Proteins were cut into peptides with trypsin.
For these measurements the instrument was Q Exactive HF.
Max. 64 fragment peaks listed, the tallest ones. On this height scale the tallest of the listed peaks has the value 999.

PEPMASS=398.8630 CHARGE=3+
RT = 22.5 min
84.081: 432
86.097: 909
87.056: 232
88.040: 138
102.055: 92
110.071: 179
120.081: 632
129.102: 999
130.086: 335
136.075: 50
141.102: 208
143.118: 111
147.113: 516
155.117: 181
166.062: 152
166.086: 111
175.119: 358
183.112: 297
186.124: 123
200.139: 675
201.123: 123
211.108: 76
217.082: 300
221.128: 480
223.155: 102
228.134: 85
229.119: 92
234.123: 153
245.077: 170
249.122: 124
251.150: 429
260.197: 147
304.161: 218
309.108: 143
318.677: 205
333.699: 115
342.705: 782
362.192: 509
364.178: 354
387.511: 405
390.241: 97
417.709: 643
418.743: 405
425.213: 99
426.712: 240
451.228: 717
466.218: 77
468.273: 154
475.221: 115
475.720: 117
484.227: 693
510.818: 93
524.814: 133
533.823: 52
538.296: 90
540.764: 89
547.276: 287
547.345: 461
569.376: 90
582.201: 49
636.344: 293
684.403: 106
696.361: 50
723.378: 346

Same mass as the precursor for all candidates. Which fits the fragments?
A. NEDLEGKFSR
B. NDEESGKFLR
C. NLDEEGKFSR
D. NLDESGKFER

Candidate D, NLDESGKFER. Looking at matched b and y ions, we get 4 for A, 2 for B, 7 for C and 11 for D.

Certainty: 99%
Ions assigned: 84.081 imm. K-NH3 | 86.097 imm. L/I | 87.056 a1 | 88.040 imm. D | 102.055 imm. E | 120.081 imm. F | 175.119 y1 | 186.124 int GK | 200.139 a2 | 201.123 int LD-CO | 211.108 b2-NH3 | 217.082 int ES | 228.134 b2 | 229.119 int LD | 245.077 int DE | 304.161 y2 | 318.677 y5(2+) | 362.192 y6(2+) | 417.709 y7-H2O(2+) | 426.712 y7(2+) | 451.228 y3 | 475.221 y8-H2O(2+) | 475.720 y8-H2O(2+) M+1 | 484.227 y8(2+) | 540.764 y9(2+) | 636.344 y5 | 723.378 y6